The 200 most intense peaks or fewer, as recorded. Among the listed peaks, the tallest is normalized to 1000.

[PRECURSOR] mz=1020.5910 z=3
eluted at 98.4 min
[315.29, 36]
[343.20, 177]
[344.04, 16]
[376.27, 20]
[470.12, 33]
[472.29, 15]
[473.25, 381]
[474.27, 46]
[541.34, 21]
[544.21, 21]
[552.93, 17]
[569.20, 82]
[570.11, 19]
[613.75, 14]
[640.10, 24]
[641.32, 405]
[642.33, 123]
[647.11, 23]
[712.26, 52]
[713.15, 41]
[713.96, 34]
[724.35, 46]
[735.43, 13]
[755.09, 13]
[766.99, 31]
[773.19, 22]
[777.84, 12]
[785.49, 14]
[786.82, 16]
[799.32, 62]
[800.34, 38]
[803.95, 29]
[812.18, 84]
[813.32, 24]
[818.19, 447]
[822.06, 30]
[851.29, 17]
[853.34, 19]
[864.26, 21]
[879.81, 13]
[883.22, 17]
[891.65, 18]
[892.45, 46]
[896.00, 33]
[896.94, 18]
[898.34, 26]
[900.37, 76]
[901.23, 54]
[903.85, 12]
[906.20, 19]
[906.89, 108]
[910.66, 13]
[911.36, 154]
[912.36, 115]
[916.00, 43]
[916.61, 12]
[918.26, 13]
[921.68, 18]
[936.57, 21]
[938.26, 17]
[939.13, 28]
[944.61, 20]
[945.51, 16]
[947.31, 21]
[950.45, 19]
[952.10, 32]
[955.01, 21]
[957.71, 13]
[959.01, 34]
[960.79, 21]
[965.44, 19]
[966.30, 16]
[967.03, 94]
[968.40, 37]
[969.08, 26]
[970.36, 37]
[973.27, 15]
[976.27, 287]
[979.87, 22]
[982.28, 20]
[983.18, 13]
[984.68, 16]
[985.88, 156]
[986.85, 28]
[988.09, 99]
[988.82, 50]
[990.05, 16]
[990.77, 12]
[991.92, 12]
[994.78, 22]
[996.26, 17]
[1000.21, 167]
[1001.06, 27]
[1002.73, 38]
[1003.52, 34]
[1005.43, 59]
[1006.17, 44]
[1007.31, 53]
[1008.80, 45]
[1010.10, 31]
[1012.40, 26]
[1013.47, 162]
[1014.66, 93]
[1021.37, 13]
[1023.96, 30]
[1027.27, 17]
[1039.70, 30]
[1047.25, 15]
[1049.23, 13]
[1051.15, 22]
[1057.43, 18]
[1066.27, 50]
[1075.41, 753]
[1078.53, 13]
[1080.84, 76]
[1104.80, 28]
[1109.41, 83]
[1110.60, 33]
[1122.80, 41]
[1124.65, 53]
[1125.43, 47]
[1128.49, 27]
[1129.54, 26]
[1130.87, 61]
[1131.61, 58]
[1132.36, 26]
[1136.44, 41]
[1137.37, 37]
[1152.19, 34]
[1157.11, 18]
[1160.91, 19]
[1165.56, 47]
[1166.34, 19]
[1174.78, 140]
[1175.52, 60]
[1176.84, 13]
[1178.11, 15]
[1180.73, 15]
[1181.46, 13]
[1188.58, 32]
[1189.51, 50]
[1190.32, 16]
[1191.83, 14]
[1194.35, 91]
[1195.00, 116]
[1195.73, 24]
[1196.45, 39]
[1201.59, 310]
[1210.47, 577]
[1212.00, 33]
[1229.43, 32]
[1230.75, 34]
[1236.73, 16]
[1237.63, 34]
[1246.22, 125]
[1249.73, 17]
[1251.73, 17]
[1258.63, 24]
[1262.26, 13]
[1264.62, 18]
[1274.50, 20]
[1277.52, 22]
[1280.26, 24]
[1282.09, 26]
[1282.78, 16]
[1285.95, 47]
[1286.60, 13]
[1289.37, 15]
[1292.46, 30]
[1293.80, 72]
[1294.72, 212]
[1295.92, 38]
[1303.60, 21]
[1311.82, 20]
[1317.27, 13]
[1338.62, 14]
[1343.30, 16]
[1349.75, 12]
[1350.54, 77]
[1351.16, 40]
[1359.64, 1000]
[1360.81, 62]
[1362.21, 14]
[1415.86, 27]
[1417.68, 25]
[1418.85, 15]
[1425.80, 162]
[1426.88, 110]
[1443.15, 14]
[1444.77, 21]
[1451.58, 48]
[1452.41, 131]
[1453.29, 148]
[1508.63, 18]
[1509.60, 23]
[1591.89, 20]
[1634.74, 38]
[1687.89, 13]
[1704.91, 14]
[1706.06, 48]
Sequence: [TMT6plex]-IPENEVPTPAK[TMT6plex]PVTDLTSAPAPK[TMT6plex] - 99%
Chemical formula: C130[13C]12H234N29[15N]3O41
Bonds covered: 17 of 22
Protein match: Intersectin-1 (Itsn1, Q9Z0R4)
Position in protein: 797-819
Measured neutral mass: 3058.751 Da
Peak annotations: 376.27 [y1] | 473.25 [y2] | 544.21 [y3] | 641.32 [y4] | 799.32 [y6] | 900.37 [y7] | 1013.47 [y8] | 1128.49 [y9] | 1425.80 [y12] | 976.27 [y15++] | 1075.41 [y17++] | 1124.65 [y18++] | 1246.22 [y20++] | 1359.64 [y22++] | 343.20 [b1] | 569.20 [b3] | 911.36 [b6] | 1109.41 [b8] | 1277.52 [b10] | 818.19 [b11++] | 916.00 [b13++] | 1023.96 [b15++] | 1174.78 [b18++] | 1210.47 [b19++] | 1258.63 [b20++] | 1294.72 [b21++] | 1188.58 [b9-H2O] | 541.34 [a3] | 906.89 [b13-H2O++ or y22+++] | 967.03 [b14++ or y15-H2O++] | 1201.59 [b19-H2O++ or b19-NH3++] | 474.27 [y2 iso1] | 570.11 [b3 iso1] | 642.33 [y4 iso1] | 800.34 [y6 iso1] | 901.23 [y7 iso1] | 912.36 [b6 iso1] | 1014.66 [y8 iso1] | 1426.88 [y12 iso1]

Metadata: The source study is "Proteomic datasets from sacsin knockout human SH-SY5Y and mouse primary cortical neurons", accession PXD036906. The analysed material came from Mus musculus. The digesting enzyme was trypsin. Fragmentation mode: CID. Fragment masses are of low resolution, good to about 0.5 m/z.